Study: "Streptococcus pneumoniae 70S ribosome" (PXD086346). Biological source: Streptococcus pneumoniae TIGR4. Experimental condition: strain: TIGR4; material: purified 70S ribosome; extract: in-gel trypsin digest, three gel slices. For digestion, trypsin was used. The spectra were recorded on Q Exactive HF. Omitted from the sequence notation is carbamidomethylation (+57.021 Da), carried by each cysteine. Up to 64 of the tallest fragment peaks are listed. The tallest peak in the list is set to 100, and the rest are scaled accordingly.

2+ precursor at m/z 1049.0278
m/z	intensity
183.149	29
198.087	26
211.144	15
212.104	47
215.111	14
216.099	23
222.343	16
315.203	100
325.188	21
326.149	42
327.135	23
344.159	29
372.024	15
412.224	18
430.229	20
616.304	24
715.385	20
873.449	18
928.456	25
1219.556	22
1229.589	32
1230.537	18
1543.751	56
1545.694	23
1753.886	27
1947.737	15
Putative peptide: NTQPLPNISQMSAVWDPAK
P(correct): 99%
PTMs: none | Elemental formula: C92H145N25O29S | Calculated mass: 2096.0361 Da | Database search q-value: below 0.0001 | From protein: Maltooligosaccharide ABC transporter solute-binding lipoprotein (malX, P59213) | Neutral mass: 2096.041 Da | Order not shown by the fragments: N1-T2, P4-L5, P6-I8, S9-M11, S12-A13, P17-K19
Annotated peaks: internal PL-CO = 183.149, b2-H2O = 198.087, internal PL = 211.144, internal PN = 212.104, b2 = 216.099, y3 = 315.203, internal LPN = 325.188, b3-H2O = 326.149, b3-NH3 = 327.135, b3 = 344.159, y4-H2O = 412.224, y4 = 430.229, y5 = 616.304, y6 = 715.385, y8 = 873.449, y11 = 1219.556, y14 = 1543.751, y16 = 1753.886